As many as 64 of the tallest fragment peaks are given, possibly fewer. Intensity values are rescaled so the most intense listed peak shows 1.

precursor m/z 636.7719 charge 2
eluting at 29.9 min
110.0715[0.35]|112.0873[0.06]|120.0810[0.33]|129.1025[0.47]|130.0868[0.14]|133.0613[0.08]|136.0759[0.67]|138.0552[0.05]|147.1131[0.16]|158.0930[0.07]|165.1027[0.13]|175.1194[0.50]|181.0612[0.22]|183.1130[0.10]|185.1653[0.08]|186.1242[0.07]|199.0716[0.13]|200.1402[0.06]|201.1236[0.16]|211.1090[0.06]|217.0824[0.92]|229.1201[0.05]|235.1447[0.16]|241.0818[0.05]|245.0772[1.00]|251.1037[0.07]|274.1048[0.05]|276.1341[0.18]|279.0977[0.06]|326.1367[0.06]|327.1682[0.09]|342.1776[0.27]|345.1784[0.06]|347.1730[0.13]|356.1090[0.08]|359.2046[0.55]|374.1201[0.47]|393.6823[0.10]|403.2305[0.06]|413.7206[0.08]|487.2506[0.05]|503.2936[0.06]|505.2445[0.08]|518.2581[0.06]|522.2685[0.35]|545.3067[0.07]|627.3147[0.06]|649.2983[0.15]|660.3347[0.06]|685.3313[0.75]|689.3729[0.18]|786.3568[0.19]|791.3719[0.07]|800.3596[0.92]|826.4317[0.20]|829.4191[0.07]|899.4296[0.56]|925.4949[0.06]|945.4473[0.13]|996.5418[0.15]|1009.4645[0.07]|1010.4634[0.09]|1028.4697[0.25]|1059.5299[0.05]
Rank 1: DEEVDYYPSR (0.99)
Modifications: none | Molecular formula: C55H77N13O22 | Theoretical neutral mass: 1271.5306 Da | Mass error: -1.1 ppm | Share of listed intensity explained: 61% | Bond coverage: 7 of 9 | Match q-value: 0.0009 | Precursor neutral mass: 1271.529 Da
Assigned peaks:
110.0715[0.35] <unknown>|112.0873[0.06] <immonium R-NH3>|120.0810[0.33] <unknown>|129.1025[0.47] <unknown>|130.0868[0.14] <unknown>|133.0613[0.08] <unknown>|136.0759[0.67] <immonium Y>|138.0552[0.05] <unknown>|147.1131[0.16] <unknown>|158.0930[0.07] <y1-NH3>|165.1027[0.13] <unknown>|175.1194[0.50] <y1>|181.0612[0.22] <unknown>|183.1130[0.10] <unknown>|185.1653[0.08] <unknown>|186.1242[0.07] <unknown>|199.0716[0.13] <unknown>|200.1402[0.06] <unknown>|201.1236[0.16] <EV-CO internal>|211.1090[0.06] <EV-H2O internal>|217.0824[0.92] <a2>|229.1201[0.05] <EV internal>|235.1447[0.16] <unknown>|241.0818[0.05] <unknown>|245.0772[1.00] <b2>|251.1037[0.07] <DY-CO internal>|274.1048[0.05] <unknown>|276.1341[0.18] <unknown>|279.0977[0.06] <DY internal>|326.1367[0.06] <unknown>|327.1682[0.09] <unknown>|342.1776[0.27] <y3-NH3>|345.1784[0.06] <unknown>|347.1730[0.13] <unknown>|356.1090[0.08] <b3-H2O>|359.2046[0.55] <y3>|374.1201[0.47] <b3>|393.6823[0.10] <unknown>|403.2305[0.06] <unknown>|413.7206[0.08] <unknown>|487.2506[0.05] <unknown>|503.2936[0.06] <unknown>|505.2445[0.08] <y4-NH3>|518.2581[0.06] <unknown>|522.2685[0.35] <y4>|545.3067[0.07] <unknown>|627.3147[0.06] <unknown>|649.2983[0.15] <unknown>|660.3347[0.06] <unknown>|685.3313[0.75] <y5>|689.3729[0.18] <unknown>|786.3568[0.19] <unknown>|791.3719[0.07] <unknown>|800.3596[0.92] <y6>|826.4317[0.20] <unknown>|829.4191[0.07] <unknown>|899.4296[0.56] <y7>|925.4949[0.06] <unknown>|945.4473[0.13] <unknown>|996.5418[0.15] <unknown>|1009.4645[0.07] <unknown>|1010.4634[0.09] <y8-H2O>|1028.4697[0.25] <y8>|1059.5299[0.05] <unknown>

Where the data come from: Sample organism: Triticum aestivum. Digestion: trypsin. The technique used to fragment the peptides was HCD.